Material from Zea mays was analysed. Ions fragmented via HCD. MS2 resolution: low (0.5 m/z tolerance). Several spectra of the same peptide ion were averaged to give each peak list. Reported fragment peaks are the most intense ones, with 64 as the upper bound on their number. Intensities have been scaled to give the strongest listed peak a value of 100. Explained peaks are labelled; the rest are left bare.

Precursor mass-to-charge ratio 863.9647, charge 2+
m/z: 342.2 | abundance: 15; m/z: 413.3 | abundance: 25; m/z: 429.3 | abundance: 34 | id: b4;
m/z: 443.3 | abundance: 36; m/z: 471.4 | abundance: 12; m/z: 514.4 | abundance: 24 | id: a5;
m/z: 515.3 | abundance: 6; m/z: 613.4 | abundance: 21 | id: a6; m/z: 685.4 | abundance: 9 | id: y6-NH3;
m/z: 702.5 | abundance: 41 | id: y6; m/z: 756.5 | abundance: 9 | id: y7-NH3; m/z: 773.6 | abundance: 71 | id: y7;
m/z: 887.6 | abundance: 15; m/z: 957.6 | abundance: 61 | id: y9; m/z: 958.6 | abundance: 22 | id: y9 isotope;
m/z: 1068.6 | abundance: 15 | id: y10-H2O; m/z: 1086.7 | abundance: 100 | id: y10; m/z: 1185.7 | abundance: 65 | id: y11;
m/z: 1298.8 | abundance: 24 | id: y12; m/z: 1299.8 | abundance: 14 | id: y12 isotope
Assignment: VEAELVEALANLEAQK - 0.90
Mods: none | Elemental formula: C75H127N19O27 | Stretches of unproven order: V1-E4, A8-L9, N11-K16